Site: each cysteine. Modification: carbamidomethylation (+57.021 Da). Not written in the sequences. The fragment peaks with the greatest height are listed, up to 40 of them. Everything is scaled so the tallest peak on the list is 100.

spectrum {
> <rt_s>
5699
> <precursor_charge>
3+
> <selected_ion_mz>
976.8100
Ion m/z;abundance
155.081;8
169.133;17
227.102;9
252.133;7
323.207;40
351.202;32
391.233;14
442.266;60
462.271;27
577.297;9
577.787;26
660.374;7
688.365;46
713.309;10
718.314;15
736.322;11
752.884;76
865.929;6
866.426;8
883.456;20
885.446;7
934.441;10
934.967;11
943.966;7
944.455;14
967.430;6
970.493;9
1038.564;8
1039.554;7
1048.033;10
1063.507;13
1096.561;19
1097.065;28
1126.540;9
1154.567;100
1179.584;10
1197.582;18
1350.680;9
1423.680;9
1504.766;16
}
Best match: YGGSVGSQPPPVAPEPGPVPSSPSQEPPTK as its M+1 isotope
Conf.: 0.90
Chemical formula: C130H199N33O44
Bond coverage: 10 of 29
Source protein: UBX domain-containing protein 1 (UBXN1, Q04323)
Residues the ladder does not order: Y1-Q8, P10-V12, P14-E15, P16-G17, P18-V19, P20-S21, P23-E26, P27-K30
Fragment assignments:
m/z 155.081: internal-PG
m/z 227.102: internal-PE
m/z 252.133: internal-PGP
m/z 351.202: internal-PGPV
m/z 391.233: internal-PPPV
m/z 442.266: y4
m/z 462.271: internal-PPPVA
m/z 577.297: internal-PEPGPV
m/z 577.787: y11 2+
m/z 718.314: b8-H2O
m/z 736.322: b8
m/z 752.884: y15 2+
m/z 865.929: y17 2+
m/z 866.426: y8-NH3
m/z 883.456: y8
m/z 970.493: y9
m/z 1048.033: y21 2+
m/z 1096.561: y22 2+
m/z 1097.065: y22 2+ iso1
m/z 1126.540: b12
m/z 1154.567: y11
m/z 1179.584: b13-H2O
m/z 1197.582: b13
m/z 1350.680: y13
m/z 1423.680: b15
m/z 1504.766: y15

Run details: Organism(s): Homo sapiens. The sample: run type: fraction series; strain: HEK293; material: cells; dose: 250 µg peptide; fraction: 03. Digestion of the proteins employed trypsin. The spectra were recorded with HCD fragmentation.